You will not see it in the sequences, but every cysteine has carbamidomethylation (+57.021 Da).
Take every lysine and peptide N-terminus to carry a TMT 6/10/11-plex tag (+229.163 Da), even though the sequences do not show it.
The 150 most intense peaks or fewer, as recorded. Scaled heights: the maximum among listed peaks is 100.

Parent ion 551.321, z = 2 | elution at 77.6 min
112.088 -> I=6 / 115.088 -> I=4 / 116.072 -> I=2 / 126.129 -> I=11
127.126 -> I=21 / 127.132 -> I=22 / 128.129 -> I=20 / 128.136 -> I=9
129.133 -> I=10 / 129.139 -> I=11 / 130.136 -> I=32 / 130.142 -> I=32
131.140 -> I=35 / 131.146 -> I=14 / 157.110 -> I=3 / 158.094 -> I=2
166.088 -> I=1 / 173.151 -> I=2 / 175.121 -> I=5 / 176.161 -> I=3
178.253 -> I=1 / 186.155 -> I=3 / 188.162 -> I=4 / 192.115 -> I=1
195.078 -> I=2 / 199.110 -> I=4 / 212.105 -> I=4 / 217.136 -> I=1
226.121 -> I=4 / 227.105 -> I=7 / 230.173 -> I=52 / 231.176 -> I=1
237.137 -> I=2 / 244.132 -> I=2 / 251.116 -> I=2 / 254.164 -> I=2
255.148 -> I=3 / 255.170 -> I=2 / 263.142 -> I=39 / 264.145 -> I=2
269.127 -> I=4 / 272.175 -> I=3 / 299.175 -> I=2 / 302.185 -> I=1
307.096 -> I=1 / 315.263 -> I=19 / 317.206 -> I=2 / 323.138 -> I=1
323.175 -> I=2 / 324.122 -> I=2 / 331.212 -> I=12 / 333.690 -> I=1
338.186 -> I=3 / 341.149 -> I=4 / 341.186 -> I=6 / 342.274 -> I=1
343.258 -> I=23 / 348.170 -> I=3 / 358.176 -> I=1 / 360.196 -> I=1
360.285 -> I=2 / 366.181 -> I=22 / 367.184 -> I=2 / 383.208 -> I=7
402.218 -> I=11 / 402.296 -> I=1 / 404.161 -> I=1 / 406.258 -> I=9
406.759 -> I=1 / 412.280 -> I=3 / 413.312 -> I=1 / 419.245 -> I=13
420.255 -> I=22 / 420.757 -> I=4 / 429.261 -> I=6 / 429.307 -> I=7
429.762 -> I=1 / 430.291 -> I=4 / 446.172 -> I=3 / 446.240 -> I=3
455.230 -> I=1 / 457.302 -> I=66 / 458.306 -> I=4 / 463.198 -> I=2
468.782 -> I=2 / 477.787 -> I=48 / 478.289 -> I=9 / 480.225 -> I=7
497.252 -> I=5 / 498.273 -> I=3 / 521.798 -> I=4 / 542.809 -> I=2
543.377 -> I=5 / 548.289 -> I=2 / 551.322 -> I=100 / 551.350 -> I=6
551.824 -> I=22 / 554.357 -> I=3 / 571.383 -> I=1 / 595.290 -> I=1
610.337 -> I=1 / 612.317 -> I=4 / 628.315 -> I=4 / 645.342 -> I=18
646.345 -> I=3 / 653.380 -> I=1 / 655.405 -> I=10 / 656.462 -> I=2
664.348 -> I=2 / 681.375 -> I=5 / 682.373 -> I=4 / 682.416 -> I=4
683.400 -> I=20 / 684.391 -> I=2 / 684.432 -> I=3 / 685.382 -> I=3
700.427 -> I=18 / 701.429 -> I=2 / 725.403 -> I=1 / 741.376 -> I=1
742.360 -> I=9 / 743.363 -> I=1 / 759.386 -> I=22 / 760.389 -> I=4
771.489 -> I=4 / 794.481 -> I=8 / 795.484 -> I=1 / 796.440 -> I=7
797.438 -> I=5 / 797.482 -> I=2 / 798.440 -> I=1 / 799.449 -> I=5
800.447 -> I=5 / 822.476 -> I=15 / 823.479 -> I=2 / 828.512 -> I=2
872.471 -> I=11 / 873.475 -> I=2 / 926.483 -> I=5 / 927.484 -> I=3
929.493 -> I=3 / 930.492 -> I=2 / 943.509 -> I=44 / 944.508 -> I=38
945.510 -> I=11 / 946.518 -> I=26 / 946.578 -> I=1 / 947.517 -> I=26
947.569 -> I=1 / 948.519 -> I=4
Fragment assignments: imm. R-NH3 (112.09), reporter (126.13), reporter (127.13), reporter (127.13), reporter (128.13), reporter (128.14), reporter (129.13), reporter (129.14), reporter (130.14), reporter (130.14), reporter (131.14), reporter (131.15), y1 (166.09), cleaved tag (230.17), cleaved tag M+1 (231.18), y2 (263.14), y2 M+1 (264.15), a1 (315.26), internal NPE-H2O (323.14), y5 2+ (323.18), internal NPE (341.15), b1 (343.26), internal PER (383.21), y3-NH3 (402.22), y3 (419.25), b5 2+ (420.26), b5 2+ M+1 (420.76), a2 (429.31), b2 (457.30), b2 M+1 (458.31), b6 2+ (468.78), internal NPER (497.25), parent-NH3 2+ (542.81), y4 (548.29), parent 2+ (551.32), parent 2+ M+1 (551.82), b3 (554.36), y5-NH3 (628.32), y5 (645.34), y5 M+1 (646.35), a4 (655.41), b4 (683.40), y6-H2O (741.38), y6-NH3 (742.36), y6-NH3 M+1 (743.36), y6 (759.39), y6 M+1 (760.39), b5-NH3 (822.48), b5-NH3 M+1 (823.48)
Peptide: INPERPF
Assignment confidence: 0.99
Modified residues: only the fixed ones
Theoretical neutral mass: 1100.6181 Da
Matched intensity: 59%
Organism: Desulfitobacterium hafniense
Specificity: one end was not made by the enzyme
Stretches of unproven order: none

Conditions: The sample was obtained from Desulfitobacterium hafniense DCB-2. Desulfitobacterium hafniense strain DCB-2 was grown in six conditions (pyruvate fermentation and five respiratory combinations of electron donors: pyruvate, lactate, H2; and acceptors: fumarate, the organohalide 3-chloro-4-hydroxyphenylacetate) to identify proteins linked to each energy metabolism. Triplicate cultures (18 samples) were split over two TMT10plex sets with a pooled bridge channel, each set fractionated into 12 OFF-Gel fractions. Sample conditions: strain: DCB-2; material: cells; extract: OFF-Gel peptide fraction; fraction: 07. The digest was prepared with trypsin. Instrument: Orbitrap Fusion Lumos, HCD.